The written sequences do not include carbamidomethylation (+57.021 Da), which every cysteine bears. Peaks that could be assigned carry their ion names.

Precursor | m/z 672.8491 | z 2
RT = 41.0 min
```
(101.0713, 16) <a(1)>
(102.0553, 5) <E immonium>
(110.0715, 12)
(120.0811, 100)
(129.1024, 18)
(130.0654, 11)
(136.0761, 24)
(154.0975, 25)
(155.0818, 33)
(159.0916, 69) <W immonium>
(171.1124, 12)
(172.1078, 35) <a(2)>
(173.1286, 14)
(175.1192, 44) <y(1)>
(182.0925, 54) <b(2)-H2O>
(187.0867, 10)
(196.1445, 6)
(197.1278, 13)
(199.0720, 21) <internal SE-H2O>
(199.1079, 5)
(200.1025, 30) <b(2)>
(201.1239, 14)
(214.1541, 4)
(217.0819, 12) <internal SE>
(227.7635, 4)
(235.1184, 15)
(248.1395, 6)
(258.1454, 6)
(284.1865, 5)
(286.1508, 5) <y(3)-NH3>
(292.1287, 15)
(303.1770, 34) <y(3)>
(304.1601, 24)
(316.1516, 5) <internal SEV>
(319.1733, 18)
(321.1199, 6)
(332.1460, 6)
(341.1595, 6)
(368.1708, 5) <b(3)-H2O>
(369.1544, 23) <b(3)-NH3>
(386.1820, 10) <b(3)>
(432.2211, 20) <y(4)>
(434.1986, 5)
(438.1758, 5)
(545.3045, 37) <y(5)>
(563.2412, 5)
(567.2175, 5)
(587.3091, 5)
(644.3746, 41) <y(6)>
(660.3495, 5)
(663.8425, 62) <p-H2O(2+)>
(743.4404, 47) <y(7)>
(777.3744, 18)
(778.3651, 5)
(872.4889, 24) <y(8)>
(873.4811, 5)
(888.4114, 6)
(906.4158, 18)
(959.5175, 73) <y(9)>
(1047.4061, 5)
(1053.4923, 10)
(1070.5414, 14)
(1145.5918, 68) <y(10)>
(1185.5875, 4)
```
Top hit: QAWSEVVLEGAR
Estimated probability: 0.99
Modifications: none
Molecular formula: C59H93N17O19
Mass error: +0.2 ppm
Share of listed intensity explained: 58%
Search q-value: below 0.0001
Source protein: Uncharacterized protein (MXAN_0804, Q1DE56)
Protein positions: 107-118
Measured neutral mass: 1343.684 Da
Order not shown by the fragments: Q1-A2, G10-A11

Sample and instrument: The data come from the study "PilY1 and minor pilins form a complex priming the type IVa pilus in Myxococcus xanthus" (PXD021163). Material from Myxococcus xanthus DK 1622 was analysed. The peptides result from digestion with trypsin. Recorded on Q Exactive.